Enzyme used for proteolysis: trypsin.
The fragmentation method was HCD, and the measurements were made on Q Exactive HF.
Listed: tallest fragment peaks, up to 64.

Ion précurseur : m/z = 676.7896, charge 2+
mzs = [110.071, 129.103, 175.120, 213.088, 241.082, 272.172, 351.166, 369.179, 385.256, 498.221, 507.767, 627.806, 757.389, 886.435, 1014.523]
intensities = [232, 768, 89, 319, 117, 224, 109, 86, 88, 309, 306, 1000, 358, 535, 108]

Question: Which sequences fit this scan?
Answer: (+42.01)-S(+79.97)EKEENELPR
Assignment confidence: high

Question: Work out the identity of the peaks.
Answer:
627.81,prec-98^2
886.44,y7
757.39,y6
498.22,b4-98
507.77,y8^2
272.17,y2
241.08,b2-98
1014.52,y8
175.12,y1
385.26,y3
369.18,b3-98

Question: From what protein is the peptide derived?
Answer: Major facilitator superfamily (MFS) profile domain-containing protein (mfsd-8.3, Q9N3G2), residues 2 to 11.

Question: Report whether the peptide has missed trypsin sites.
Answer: Count: 1. Location: after K3.